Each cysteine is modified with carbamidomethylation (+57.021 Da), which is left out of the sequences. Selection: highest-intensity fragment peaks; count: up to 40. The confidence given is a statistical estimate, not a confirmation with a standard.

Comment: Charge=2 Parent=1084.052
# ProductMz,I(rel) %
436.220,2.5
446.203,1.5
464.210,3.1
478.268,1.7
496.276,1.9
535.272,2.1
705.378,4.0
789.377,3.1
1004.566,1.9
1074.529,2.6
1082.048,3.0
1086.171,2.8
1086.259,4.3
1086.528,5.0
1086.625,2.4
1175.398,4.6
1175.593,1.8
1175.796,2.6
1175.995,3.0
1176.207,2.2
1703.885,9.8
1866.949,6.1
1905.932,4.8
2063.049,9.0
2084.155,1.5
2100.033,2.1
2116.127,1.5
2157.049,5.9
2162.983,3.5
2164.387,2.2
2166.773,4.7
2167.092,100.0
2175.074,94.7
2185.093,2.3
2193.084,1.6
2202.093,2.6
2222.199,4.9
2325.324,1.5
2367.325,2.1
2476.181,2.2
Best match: GGSVYPDICTISLVAVSDVSK, probability 90%
Formula: C94H155N23O33S
Monoisotopic mass: 2166.0878 Da
Explained intensity: 42%
Backbone bonds with an ion: 6 of 20
Protein match: Protein arginine N-methyltransferase 3 (Prmt3, Q922H1)
Location: 352-372
Neutral mass: 2166.089 Da
Ion assignments: 2167.092 = parent, 1703.885 = y16, 1866.949 = y17, 705.378 = y7, 464.210 = b5, 789.377 = b8, 436.220 = a5, 535.272 = y5, 1004.566 = y10, 446.203 = b5-H2O

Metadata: The sample was prepared from Mus musculus. Recorded for this sample: treatment: proximity-dependent biotinylation of Lima1 interactors; extract: anti-biotin antibody enrichment of biotinylated peptides. The sample was digested using trypsin. What were the spectra measured on? timsTOF Pro. Peaks come from MaxQuant's processed lists, in which most multiply charged fragments are given as 1+.